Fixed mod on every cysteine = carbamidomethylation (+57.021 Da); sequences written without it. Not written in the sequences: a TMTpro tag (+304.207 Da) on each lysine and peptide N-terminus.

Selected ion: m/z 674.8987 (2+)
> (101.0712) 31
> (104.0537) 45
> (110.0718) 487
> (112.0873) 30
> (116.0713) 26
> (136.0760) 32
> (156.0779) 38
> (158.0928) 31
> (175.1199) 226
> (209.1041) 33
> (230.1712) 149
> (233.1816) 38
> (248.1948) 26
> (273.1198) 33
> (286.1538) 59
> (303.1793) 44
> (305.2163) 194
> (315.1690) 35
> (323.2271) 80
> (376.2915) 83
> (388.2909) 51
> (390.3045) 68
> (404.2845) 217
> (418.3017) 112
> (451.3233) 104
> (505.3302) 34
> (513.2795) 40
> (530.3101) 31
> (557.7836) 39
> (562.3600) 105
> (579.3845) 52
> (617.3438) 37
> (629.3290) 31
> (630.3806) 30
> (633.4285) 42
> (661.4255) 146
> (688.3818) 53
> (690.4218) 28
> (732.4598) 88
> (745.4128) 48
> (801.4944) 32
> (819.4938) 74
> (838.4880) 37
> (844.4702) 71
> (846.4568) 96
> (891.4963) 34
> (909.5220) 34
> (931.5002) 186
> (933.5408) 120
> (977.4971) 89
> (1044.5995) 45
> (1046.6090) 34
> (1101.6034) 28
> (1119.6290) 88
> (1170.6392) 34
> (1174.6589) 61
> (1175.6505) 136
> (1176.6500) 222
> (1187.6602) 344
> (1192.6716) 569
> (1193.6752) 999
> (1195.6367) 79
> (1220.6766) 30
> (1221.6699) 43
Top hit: LSGVASNIQR (99%)
Molecular formula: C51[13C]7H102N16[15N]2O18
Precursor mass error: +2.5 ppm
From protein: Rho GTPase-activating protein 32 (Arhgap32, Q811P8)
Neutral mass: 1347.783 Da
Assigned peaks:
m/z 101.07: imm(Q)
m/z 112.09: imm(R-NH3)
m/z 158.09: y1-NH3+
m/z 175.12: y1+
m/z 273.12: ASN internal
m/z 286.15: y2-NH3+
m/z 303.18: y2+
m/z 305.22: intact tag
m/z 315.17: SNI internal
m/z 390.30: a1+
m/z 418.30: b1+
m/z 505.33: b2+
m/z 513.28: y4-NH3+
m/z 530.31: y4+
m/z 562.36: b3+
m/z 617.34: y5+
m/z 633.43: a4+
m/z 661.43: b4+
m/z 688.38: y6+
m/z 732.46: b5+
m/z 801.49: b6-H2O+
m/z 819.49: b6+
m/z 844.47: y8+
m/z 931.50: y9+
m/z 933.54: b7+
m/z 1046.61: b8+

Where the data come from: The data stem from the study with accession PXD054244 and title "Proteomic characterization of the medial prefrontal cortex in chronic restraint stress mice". Biological source: Mus musculus. The sample: material: medial prefrontal cortex. Protease: trypsin. Mass spectrometer: Orbitrap Fusion Lumos.